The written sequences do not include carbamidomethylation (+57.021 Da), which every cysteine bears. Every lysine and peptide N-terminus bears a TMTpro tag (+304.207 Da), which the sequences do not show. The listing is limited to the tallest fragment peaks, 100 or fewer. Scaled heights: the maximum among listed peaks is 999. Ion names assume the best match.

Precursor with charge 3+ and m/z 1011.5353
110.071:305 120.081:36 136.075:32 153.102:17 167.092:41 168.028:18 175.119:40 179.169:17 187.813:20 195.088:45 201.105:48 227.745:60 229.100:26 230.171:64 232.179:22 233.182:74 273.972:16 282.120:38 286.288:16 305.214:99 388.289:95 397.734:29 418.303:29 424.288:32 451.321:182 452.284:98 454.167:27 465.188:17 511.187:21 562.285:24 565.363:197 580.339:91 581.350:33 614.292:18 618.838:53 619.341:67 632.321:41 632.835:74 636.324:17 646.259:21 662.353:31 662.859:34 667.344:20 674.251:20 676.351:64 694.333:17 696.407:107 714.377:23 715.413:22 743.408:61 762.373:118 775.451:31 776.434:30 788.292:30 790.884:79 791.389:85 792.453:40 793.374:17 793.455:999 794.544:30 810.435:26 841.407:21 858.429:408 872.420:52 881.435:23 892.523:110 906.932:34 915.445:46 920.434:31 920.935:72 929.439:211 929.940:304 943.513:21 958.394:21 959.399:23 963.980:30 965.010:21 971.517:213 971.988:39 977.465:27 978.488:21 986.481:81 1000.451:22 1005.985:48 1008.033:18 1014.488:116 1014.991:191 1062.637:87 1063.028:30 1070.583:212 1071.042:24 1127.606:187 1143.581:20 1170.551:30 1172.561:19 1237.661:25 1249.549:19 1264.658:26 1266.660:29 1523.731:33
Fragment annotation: 451.32 [y(1)] | 565.36 [y(2)] | 696.41 [y(3)] | 793.46 [y(4)] | 892.52 [y(5)] | 1062.64 [y(7)] | 452.28 [b(1)] | 580.34 [b(2)] | 743.41 [b(3)] | 858.43 [b(4)] | 971.52 [b(5)] | 1070.58 [b(6)] | 1127.61 [b(7)] | 1264.66 [b(8)] | 632.84 [b(8)++] | 676.35 [b(9)++] | 1523.73 [b(11)] | 762.37 [b(11)++] | 790.88 [b(12)++] | 872.42 [b(13)++] | 929.44 [b(14)++] | 1014.49 [b(16)++] | 1071.04 [b(17)++] | 776.43 [y(4)-NH3] | 841.41 [b(4)-NH3] | 667.34 [b(9)-H2O++] | 920.43 [b(14)-H2O++] | 920.94 [b(14)-NH3++] | 977.47 [b(15)-NH3++] | 1005.99 [b(16)-NH3++] | 424.29 [a(1)] | 715.41 [a(3)] | 167.09 [int(GH-CO)] | 195.09 [int(GH)] | 201.11 [int(PM-CO)] | 229.10 [int(PM)] | 282.12 [int(GHS)] | 110.07 [imm(H)] | 120.08 [imm(F)] | 136.08 [imm(Y)] | 305.21 [cleaved tag] | 791.39 [b(12)++ M+1] | 929.94 [b(14)++ M+1] | 1014.99 [b(16)++ M+1]
Match: FQYDIVGHSGDGYNIGLVPMNK
Confidence in the match: very strong
Modified residues: only the fixed ones; Chemical formula: C125[13C]14H212N30[15N]4O39S; Matched intensity: 75%; Bonds covered: 20 of 21; From protein: von Willebrand factor A domain-containing protein 8 (VWA8, A3KMH1); Location: 1756-1777; Measured neutral mass: 3031.584 Da; Residues whose order the peaks leave open: G10-D11

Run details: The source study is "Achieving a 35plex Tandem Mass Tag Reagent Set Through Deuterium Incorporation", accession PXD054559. The sample was obtained from Homo sapiens. The sample: material: cells. The proteins had been digested by trypsin. Fragmentation: HCD.